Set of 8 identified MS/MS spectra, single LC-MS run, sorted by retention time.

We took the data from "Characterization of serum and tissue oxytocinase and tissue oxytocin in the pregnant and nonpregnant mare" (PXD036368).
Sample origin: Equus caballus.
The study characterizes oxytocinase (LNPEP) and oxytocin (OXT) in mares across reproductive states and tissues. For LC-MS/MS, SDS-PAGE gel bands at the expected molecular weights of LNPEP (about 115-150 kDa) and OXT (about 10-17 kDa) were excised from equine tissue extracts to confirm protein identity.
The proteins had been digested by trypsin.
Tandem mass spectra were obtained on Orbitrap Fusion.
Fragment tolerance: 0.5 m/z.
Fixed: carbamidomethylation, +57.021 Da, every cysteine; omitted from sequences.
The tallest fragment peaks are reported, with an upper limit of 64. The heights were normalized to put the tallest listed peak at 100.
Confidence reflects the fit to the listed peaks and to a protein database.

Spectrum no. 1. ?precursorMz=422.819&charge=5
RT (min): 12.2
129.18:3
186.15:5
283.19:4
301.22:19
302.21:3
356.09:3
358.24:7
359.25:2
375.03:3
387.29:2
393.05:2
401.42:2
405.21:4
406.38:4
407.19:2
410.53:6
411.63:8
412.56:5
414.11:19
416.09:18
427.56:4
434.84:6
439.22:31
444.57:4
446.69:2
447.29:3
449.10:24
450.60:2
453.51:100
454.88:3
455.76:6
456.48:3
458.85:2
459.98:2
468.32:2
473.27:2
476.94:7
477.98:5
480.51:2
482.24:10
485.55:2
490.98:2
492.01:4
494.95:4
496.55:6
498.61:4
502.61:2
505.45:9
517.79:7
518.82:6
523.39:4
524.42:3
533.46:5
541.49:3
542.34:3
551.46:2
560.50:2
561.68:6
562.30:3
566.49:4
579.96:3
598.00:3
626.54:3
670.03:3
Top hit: RDSGCPRAGAPSAAGTGLRPR, probability 0.90
Species: Equus caballus
Labelled peaks: 414.11 y8²⁺; 416.09 b4

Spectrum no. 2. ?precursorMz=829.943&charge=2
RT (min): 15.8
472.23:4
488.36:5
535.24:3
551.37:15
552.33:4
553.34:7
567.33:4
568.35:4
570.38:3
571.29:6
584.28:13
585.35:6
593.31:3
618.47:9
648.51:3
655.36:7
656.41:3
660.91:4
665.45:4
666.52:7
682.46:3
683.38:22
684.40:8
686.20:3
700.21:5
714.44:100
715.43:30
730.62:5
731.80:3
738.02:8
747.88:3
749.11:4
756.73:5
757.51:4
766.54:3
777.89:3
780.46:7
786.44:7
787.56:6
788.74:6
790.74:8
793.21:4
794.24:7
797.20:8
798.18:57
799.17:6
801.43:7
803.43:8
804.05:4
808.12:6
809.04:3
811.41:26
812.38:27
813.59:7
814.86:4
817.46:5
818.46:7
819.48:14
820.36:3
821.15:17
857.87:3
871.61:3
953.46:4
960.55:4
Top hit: AITHM[Oxidation]EGDKLVSTIK, probability 0.90
Species: Equus caballus
Labelled peaks: 960.55 y9; 738.02 y13²⁺; 570.38 b5; 821.15 prec-H2O²⁺

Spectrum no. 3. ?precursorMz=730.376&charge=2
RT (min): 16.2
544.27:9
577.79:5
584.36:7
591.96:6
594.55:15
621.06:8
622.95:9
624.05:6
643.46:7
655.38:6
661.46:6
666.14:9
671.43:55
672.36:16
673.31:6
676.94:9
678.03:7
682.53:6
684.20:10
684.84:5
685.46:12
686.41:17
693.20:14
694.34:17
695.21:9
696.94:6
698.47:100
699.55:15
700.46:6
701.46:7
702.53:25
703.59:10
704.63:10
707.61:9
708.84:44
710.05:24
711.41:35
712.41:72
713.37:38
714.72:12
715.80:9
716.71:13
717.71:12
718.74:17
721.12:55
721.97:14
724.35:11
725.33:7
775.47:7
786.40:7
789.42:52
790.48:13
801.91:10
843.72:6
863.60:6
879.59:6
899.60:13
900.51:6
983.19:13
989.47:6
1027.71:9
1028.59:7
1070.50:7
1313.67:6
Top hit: AM[Oxidation]DVKLDPALQDK, probability 0.99
Species: Equus caballus
Labelled peaks: 671.43 y6; 786.40 y7; 899.60 y8; 1027.71 y9; 789.42 b7; 1070.50 b10; 1313.67 b12; 544.27 b5-NH3; 721.12 prec-H2O²⁺; 672.36 y6+i; 790.48 b7+i; 900.51 y8+i; 1028.59 y9+i

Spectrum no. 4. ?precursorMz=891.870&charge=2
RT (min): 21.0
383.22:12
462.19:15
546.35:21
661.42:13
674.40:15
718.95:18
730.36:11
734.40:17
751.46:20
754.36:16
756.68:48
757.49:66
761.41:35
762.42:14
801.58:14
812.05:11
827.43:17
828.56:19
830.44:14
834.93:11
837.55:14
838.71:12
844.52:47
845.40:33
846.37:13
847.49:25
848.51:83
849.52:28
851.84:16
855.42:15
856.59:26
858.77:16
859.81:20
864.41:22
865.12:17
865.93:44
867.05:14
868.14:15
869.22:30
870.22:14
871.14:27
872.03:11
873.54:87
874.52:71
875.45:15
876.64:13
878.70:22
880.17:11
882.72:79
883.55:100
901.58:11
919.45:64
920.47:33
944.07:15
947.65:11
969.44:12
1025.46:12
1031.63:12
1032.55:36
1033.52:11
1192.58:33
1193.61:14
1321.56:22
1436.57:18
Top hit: CWDECLASSQYHAR, probability 0.99
Labelled peaks: 383.22 y3; 546.35 y4; 674.40 y5; 761.41 y6; 848.51 y7; 919.45 y8; 1032.55 y9; 1192.58 y10; 1321.56 y11; 661.42 y11²⁺; 1436.57 y12; 718.95 y12²⁺; 812.05 y13²⁺; 462.19 b3; 864.41 b6; 830.44 y7-H2O; 882.72 prec-H2O²⁺; 762.42 y6+i; 849.52 y7+i; 920.47 y8+i; 1033.52 y9+i; 1193.61 y10+i

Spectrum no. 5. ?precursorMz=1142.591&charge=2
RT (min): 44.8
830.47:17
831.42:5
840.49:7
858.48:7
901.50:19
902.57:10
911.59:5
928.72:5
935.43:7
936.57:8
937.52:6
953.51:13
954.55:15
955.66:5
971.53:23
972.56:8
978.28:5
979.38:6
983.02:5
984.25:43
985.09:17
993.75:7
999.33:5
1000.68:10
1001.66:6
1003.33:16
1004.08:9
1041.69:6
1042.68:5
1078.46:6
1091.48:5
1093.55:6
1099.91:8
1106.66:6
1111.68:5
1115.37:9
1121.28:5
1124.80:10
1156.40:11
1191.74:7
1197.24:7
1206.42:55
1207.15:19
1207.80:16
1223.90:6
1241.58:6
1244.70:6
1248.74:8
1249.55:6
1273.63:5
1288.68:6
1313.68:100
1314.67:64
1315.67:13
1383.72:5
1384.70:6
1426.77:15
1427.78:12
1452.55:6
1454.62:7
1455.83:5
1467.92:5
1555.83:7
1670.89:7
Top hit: TTLINADELPTDVAGGEALLDR, probability 0.99
Species: Equus caballus
Labelled peaks: 830.47 y8; 901.50 y9; 1000.68 y10; 1313.68 y13; 1426.77 y14; 1555.83 y15; 1670.89 y16; 1041.69 y20²⁺; 858.48 b8; 971.53 b9; 1383.72 b13; 1454.62 b14; 840.49 b8-H2O; 953.51 b9-H2O; 954.55 b9-NH3; 831.42 y8+i; 902.57 y9+i; 955.66 b9-NH3+i; 972.56 b9+i; 1001.66 y10+i; 1314.67 y13+i; 1427.78 y14+i

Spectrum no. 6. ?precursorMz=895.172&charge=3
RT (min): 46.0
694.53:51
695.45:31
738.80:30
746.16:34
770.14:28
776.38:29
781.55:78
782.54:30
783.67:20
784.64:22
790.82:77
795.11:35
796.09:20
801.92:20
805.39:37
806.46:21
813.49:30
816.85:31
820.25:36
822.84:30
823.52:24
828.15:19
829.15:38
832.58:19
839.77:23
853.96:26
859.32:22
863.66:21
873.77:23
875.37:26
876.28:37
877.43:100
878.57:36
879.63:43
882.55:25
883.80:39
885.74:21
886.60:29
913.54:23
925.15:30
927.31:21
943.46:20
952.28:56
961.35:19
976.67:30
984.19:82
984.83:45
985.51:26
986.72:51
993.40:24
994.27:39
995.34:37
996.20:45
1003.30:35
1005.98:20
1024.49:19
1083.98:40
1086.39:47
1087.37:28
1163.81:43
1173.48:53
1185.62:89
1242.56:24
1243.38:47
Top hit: AQDPTPSETPGGKLPLSILSPVPLLR, probability 0.90
Species: Equus caballus
Labelled peaks: 694.53 y6; 781.55 y7; 801.92 y15²⁺; 994.27 y19²⁺; 1086.39 y21²⁺; 1185.62 y23²⁺; 1242.56 y24²⁺; 927.31 b9; 1024.49 b10; 738.80 b15²⁺; 952.28 b19²⁺; 886.60 b18-H2O²⁺; 782.54 y7+i

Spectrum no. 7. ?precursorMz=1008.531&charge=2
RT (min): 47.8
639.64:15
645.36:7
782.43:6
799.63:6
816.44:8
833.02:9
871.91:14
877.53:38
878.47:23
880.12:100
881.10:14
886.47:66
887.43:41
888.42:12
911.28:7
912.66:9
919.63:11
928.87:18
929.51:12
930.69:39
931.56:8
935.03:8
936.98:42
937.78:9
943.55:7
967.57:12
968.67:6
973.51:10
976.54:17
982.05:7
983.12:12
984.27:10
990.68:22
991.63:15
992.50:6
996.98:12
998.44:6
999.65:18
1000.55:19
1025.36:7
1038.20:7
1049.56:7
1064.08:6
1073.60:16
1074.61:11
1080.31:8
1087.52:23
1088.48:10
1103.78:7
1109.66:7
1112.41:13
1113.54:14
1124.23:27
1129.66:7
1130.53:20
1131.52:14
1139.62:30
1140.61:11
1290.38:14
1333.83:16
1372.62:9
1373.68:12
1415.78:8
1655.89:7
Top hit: GVTPVFDNLWNQGLLSQK, probability 0.90
Labelled peaks: 645.36 y6; 1073.60 y9; 1415.78 y12; 880.12 y15²⁺; 930.69 y16²⁺; 943.55 b9; 1129.66 b10; 1112.41 b10-NH3; 999.65 prec-H2O²⁺; 1074.61 y9+i

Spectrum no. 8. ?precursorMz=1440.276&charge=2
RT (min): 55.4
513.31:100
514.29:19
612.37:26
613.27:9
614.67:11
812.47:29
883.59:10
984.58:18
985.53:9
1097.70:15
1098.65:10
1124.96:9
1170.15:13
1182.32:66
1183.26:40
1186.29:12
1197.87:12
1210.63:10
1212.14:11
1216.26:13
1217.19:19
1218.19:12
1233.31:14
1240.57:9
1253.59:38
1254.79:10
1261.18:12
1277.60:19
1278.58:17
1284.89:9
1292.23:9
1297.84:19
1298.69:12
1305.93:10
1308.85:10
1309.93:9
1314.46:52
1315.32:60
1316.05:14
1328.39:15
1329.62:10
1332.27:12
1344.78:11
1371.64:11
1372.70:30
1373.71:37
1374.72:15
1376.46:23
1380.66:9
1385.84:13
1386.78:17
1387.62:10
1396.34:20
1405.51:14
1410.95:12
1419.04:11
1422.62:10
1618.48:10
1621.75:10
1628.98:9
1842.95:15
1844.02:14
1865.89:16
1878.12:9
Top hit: VGSAADIPINVSETDLSLLTATVVPPSGR, probability 0.90
Species: Equus caballus
Labelled peaks: 513.31 y5; 612.37 y6; 812.47 y8; 883.59 y9; 984.58 y10; 1097.70 y11; 1210.63 y12; 1297.84 y13; 1410.95 y14; 1842.95 y18; 1253.59 b13; 514.29 y5+i; 613.27 y6+i; 985.53 y10+i; 1098.65 y11+i; 1298.69 y13+i; 1844.02 y18+i